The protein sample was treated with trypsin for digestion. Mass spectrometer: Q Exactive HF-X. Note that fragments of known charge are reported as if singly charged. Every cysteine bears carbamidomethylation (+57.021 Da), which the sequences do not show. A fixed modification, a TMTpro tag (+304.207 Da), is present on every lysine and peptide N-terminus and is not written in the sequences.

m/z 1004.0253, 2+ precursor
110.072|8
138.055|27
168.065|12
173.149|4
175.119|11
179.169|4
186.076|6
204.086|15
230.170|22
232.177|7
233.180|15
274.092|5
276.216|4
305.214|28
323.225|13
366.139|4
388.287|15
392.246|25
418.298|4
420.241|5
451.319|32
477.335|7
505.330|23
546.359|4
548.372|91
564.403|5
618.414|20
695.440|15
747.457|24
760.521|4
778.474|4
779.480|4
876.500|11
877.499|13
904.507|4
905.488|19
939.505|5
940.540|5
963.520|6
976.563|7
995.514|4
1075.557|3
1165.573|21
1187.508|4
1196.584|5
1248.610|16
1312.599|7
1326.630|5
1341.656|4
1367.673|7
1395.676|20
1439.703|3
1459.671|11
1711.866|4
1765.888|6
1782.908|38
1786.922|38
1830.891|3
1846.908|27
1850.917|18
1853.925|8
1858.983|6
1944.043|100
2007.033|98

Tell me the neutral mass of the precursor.
That works out to 2006.036 Da: (m/z − 1.00728) × 2.

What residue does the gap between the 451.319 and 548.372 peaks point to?
A gap of 97.053 fits proline (P), residue mass 97.053.

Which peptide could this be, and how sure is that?
SILEEECM[Oxidation]FPK [almost certain, 99%]

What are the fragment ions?
y(1)+ (451.319), y(2)+ (548.372), y(3)+ (695.440), b(1)+ (392.246), b(2)+ (505.330), b(3)+ (618.414), b(4)+ (747.457), b(5)+ (876.500), b(7)+ (1165.573), b(8)+ (1312.599), b(9)+ (1459.671), y(4)-CH4SO+ (778.474), b(8)-CH4SO+ (1248.610), b(9)-CH4SO+ (1395.676), a(2)+ (477.335), precursor-NH3++ (995.514), precursor+ (2007.033), whole tag (305.214)

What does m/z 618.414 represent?
It is b(3)+ at m/z 618.414: the first 3 residues (SIL), charge 1+.

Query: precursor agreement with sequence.
That is an error of +0.5 ppm, since the calculated m/z is 1004.0248.

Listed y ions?
y1, y2 and y3.

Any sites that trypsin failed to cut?
No site was missed.